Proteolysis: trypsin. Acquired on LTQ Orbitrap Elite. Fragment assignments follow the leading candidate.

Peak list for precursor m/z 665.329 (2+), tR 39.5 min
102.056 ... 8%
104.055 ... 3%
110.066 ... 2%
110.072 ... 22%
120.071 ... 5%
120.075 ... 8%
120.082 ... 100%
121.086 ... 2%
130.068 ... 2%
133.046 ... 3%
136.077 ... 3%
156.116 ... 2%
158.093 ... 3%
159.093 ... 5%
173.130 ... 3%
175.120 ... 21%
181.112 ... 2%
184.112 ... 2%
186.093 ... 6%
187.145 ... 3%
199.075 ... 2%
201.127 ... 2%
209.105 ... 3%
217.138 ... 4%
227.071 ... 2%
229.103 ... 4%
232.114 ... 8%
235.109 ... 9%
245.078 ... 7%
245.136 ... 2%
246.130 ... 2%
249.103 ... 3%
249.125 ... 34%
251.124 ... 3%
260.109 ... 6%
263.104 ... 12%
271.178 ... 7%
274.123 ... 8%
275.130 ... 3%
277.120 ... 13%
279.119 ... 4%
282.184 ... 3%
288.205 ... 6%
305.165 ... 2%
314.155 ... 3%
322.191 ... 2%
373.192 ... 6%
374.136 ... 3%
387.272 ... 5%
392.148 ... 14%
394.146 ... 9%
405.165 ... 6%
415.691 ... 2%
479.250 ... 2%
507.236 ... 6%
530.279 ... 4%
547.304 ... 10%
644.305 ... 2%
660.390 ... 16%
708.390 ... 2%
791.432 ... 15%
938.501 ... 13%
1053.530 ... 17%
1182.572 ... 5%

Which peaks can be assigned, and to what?
175.120 -> y1+ | 288.205 -> y2+ | 387.272 -> y3+ | 547.304 -> y4+ | 660.390 -> y5+ | 791.432 -> y6+ | 938.501 -> y7+ | 1053.530 -> y8+ | 1182.572 -> y9+ | 277.120 -> b2+ | 392.148 -> b3+ | 158.093 -> y1-NH3+ | 271.178 -> y2-NH3+ | 530.279 -> y4-NH3+ | 374.136 -> b3-H2O+ | 249.125 -> a2+ | 217.138 -> internal ML-CO | 232.114 -> internal C[Carbamidomethyl]V-CO | 235.109 -> internal DF-CO | 245.078 -> internal ED | 245.136 -> internal ML | 246.130 -> internal LC[Carbamidomethyl]-CO | 251.124 -> internal FM-CO | 260.109 -> internal C[Carbamidomethyl]V | 263.104 -> internal DF | 274.123 -> internal LC[Carbamidomethyl] | 279.119 -> internal FM | 373.192 -> internal LC[Carbamidomethyl]V | 394.146 -> internal DFM | 405.165 -> internal MLC[Carbamidomethyl] | 102.056 -> imm E | 104.055 -> imm M | 120.082 -> imm F | 133.046 -> imm C(cam) | 121.086 -> imm F M+1

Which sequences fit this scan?
FEDFMLC[Carbamidomethyl]VIR (0.99)

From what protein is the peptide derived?
Calpain, variant 2 (CSKR_111156, A0A8T1MXU0, Clonorchis sinensis), residues 726 to 735; it is shared, with other genes numbering 1.

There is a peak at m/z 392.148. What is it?
The peak at m/z 392.148 is b3+: the first 3 residues (FED), charge 1+.

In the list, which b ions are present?
b2 and b3.

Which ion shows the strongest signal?
mz=120.082; ion=imm F; description=the immonium ion of phenylalanine